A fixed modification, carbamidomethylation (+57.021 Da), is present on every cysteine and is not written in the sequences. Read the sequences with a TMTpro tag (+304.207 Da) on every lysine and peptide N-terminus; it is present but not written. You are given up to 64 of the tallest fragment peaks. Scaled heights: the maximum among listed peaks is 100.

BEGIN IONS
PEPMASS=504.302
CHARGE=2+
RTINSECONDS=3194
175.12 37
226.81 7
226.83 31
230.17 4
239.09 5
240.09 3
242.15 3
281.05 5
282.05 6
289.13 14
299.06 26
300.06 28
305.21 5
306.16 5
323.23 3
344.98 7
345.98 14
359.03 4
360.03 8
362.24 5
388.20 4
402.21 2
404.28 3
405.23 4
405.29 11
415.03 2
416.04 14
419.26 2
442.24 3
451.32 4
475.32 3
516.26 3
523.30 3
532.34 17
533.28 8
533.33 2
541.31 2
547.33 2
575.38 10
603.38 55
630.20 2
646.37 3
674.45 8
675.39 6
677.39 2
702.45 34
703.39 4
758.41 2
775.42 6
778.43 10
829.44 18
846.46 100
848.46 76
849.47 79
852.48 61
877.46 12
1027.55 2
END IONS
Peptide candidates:
#1 GLGAVMR | almost certain, 99%
Mods: only the fixed ones; Elemental formula: C37[13C]7H79N11[15N]2O11S; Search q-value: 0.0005; From protein: Twitching motility protein (pilT, Q6MGS0); Species: Bdellovibrio bacteriovorus; Precursor neutral mass: 1006.589 Da; Order not shown by the fragments: none
Peak labels: 603.38 b_4; 175.12 y_1; 702.45 b_5; 532.34 b_3; 289.13 y_2-NH3; 575.38 a_4; 674.45 a_5; 533.28 y_5; 305.21 cleaved tag; 362.24 b_1; 306.16 y_2; 388.20 y_3-NH3; 405.23 y_3; 475.32 b_2; 516.26 y_5-NH3; 646.37 y_6; 242.15 LGA internal

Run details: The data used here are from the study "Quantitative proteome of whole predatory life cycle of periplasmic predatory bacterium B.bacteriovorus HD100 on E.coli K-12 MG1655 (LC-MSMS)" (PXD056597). The sample originates from Bdellovibrio bacteriovorus HD100. Experimental condition: strain: HD100 and K-12 MG1655; material: cell pellet; genotype: wild type; medium: Ca/HEPES buffer. Digestion was done with trypsin. Acquisition instrument: Orbitrap Fusion Lumos.